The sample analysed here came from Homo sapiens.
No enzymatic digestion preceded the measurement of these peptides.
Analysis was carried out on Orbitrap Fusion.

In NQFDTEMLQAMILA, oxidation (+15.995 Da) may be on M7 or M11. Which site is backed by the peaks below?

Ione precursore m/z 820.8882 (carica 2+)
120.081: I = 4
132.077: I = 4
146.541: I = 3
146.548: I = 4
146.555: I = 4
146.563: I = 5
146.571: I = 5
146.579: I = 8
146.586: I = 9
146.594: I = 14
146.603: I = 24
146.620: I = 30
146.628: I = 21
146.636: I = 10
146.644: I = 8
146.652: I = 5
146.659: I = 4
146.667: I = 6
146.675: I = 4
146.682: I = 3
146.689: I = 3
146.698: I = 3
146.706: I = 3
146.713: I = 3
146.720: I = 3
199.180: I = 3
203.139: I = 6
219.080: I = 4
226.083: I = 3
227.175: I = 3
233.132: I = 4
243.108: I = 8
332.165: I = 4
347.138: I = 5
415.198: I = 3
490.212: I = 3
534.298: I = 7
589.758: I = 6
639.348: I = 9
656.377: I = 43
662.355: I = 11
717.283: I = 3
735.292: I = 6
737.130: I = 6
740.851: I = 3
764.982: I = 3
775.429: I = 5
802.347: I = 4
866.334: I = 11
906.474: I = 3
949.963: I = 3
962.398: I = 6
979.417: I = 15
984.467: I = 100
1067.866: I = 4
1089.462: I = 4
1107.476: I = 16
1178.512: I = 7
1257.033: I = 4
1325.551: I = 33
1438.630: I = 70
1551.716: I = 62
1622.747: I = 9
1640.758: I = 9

M11 bears the modification, and the peptide is NQFDTEMLQAM[Oxidation]ILA. b_7 at 866.334, b_8 at 979.417 and b_9 at 1107.476 will fit M11 but will not fit M7.

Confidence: 99%
Peaks accounted for: 120.081 -> imm. F, 199.180 -> int. IL-CO, 203.139 -> y_2, 219.080 -> int. AM[Oxidation], 226.083 -> b_2-NH3, 227.175 -> int. IL, 243.108 -> b_2, 332.165 -> int. AM[Oxidation]I, 347.138 -> int. QAM[Oxidation], 534.298 -> y_5, 662.355 -> y_6, 717.283 -> b_6-H2O, 735.292 -> b_6, 866.334 -> b_7, 906.474 -> y_8, 962.398 -> b_8-NH3, 979.417 -> b_8, 1089.462 -> b_9-H2O, 1107.476 -> b_9, 1178.512 -> b_10, 1325.551 -> b_11, 1438.630 -> b_12, 1551.716 -> b_13, 1640.758 -> precursor